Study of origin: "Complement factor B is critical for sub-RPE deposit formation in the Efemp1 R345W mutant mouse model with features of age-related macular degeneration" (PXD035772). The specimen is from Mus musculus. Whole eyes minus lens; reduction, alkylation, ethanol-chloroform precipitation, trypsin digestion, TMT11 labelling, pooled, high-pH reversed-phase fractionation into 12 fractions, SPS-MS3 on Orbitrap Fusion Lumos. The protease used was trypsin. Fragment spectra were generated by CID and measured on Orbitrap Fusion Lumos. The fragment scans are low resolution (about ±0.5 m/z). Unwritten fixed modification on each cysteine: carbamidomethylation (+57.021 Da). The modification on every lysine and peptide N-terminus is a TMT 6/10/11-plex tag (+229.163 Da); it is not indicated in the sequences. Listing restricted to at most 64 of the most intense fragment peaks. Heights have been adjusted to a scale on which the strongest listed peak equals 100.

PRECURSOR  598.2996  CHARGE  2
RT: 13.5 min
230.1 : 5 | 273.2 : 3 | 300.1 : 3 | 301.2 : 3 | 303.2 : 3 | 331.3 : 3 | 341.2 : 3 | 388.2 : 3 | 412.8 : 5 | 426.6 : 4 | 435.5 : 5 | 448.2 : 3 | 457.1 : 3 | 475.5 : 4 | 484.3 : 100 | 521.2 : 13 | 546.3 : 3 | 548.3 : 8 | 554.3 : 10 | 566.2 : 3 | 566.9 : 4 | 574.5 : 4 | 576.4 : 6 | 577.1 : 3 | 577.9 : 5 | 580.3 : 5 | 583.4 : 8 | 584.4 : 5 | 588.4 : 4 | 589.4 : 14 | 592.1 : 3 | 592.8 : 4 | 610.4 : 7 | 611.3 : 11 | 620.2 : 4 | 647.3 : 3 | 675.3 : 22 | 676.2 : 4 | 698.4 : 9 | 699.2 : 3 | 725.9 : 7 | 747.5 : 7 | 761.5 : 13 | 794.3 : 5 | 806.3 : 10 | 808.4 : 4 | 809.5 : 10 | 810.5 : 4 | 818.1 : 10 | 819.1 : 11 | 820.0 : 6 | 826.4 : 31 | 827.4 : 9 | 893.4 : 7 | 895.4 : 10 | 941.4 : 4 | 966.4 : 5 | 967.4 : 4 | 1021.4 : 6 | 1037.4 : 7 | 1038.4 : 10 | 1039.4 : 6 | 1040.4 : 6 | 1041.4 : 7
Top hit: ATGSEMSQR - 0.99
Modifications: only the fixed ones | Calculated monoisotopic mass: 1194.5866 Da | Matched intensity: 21% | Protein: Desmoplakin (Dsp, E9Q557) | Location: 1447-1455 | Species: Mus musculus | Measured neutral mass: 1194.585 Da | Order taken from the database: G3-S4
What each peak is: a1 = 273.2; b1 = 301.2; y2 = 303.2; y8^2+ = 448.2; y4 = 521.2; b4 = 546.3; parent-H2O^2+ = 589.4; a5 = 647.3; b5 = 675.3; b5 isotope = 676.2; y7 = 794.3; b6 = 806.3; b7 = 893.4; y8 = 895.4; b8 = 1021.4